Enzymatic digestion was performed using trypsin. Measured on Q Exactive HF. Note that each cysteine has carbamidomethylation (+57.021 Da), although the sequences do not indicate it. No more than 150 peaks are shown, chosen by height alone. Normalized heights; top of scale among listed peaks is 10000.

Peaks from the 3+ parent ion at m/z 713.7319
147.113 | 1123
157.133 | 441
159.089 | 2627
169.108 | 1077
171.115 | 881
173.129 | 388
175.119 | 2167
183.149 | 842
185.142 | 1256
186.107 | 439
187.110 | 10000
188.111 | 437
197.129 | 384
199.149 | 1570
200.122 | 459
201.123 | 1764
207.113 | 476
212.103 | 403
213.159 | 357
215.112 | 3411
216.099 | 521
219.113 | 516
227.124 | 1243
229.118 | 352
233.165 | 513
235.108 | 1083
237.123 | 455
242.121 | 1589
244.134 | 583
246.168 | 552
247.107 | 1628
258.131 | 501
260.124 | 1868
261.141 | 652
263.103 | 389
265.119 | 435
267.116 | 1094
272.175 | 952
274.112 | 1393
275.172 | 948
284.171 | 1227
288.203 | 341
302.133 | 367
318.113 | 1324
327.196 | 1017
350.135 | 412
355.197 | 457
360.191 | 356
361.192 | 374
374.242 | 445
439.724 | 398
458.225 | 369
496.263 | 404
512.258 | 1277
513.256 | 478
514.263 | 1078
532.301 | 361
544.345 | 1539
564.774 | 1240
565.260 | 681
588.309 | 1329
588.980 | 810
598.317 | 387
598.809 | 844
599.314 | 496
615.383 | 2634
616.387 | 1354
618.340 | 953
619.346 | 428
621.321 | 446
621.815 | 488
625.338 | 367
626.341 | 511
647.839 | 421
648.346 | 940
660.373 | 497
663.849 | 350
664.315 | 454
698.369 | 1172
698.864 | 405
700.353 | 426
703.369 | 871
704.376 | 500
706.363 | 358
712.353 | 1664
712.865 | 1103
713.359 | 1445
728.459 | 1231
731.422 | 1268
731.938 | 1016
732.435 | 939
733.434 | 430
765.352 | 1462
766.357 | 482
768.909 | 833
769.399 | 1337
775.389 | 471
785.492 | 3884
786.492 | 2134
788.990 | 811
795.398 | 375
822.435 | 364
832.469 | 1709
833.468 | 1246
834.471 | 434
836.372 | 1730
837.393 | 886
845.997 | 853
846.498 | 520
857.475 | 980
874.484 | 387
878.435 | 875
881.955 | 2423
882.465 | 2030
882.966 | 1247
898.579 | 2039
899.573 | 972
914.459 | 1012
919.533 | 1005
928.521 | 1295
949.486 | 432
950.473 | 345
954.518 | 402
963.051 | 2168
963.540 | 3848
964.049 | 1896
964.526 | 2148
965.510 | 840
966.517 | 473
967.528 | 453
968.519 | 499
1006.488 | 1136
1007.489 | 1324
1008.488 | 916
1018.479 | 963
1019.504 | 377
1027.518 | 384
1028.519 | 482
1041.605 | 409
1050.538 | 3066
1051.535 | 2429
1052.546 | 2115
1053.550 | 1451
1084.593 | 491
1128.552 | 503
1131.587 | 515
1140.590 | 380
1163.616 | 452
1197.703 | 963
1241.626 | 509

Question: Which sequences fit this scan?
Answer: {"DVSFDLHKGEILGIAGLVGAK": 0.99}

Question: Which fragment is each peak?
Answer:
| m/z | ion |
|---|---|
| 147.113 | y1 |
| 187.110 | a2 |
| 188.111 | a2 isotope |
| 201.123 | y2-NH3 |
| 275.172 | y3 |
| 302.133 | b3 |
| 350.135 | internal-SFD |
| 374.242 | y4 |
| 544.345 | y6 |
| 564.774 | b10^2+ |
| 615.383 | y7 |
| 616.387 | y7 isotope |
| 621.321 | b11^2+ |
| 706.363 | b13^2+ |
| 728.459 | y8 |
| 731.938 | y15^2+ |
| 732.435 | y15^2+ isotope |
| 785.492 | y9 |
| 786.492 | y9 isotope |
| 845.997 | y17^2+ |
| 846.498 | y17^2+ isotope |
| 874.484 | b17-H2O^2+ |
| 898.579 | y10 |
| 919.533 | y18^2+ |
| 954.518 | y19-NH3^2+ |
| 963.051 | y19^2+ |
| 1128.552 | b10 |
| 1197.703 | y13 |
| 1241.626 | b11 |

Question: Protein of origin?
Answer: Galactose/methyl galactoside import ATP-binding protein MglA (mglA, Q8X5D9), residues 281 to 301.

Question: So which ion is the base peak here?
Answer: The ion a2 gives the peak at m/z 187.110; it corresponds to the first 2 residues (DV), charge 1+, minus CO.

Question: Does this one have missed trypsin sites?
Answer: Uncut after K8; total 1.

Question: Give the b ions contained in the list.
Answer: b3, b10, b11 and b13.